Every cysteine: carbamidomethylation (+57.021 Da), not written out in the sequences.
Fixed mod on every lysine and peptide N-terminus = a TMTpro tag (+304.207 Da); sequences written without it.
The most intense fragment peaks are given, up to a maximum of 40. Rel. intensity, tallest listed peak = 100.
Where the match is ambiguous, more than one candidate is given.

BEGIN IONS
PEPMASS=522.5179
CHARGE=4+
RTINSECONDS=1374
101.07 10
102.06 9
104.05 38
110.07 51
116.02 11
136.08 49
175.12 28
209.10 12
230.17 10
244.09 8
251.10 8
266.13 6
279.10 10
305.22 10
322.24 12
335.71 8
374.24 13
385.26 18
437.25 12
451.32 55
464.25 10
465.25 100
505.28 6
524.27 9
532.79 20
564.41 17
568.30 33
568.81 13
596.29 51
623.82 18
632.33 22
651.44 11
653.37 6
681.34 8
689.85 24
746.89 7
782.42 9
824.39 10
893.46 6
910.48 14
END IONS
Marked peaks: 465.25 (b1) | 596.29 (b2) | 110.07 (immonium H) | 104.05 (immonium M) | 568.30 (y9++) | 175.12 (y1) | 689.85 (y11++) | 632.33 (y10++) | 532.79 (y8++) | 623.82 (y10-NH3++) | 385.26 (y3) | 910.48 (y7-NH3) | 437.25 (a1) | 209.10 (int(AH)) | 305.22 (tag ion) | 464.25 (y7++) | 101.07 (immonium Q) | 824.39 (b4) | 524.27 (y8-NH3++) | 102.06 (immonium E) | 782.42 (y6-NH3) | 335.71 (y5++) | 244.09 (int(DQ)) | 653.37 (y5-NH3) | 266.13 (int(HQ))
Rank 1: CMIDQAHQEERPIR
Certainty: secure
PTMs: only the fixed ones
Molecular formula: C80[13C]7H144N26[15N]2O27S2
Calculated mass: 2086.0373 Da
Precursor error: +2.5 ppm
Intensity explained: 69%
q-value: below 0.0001
Protein: Eukaryotic translation initiation factor 3 subunit K (Eif3k, Q9DBZ5)
Precursor neutral mass: 2086.042 Da

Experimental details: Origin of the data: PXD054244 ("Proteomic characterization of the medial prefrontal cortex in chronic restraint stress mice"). The sample is from Mus musculus. The sample: material: medial prefrontal cortex. Proteolytic enzyme: trypsin. The data come from Orbitrap Fusion Lumos.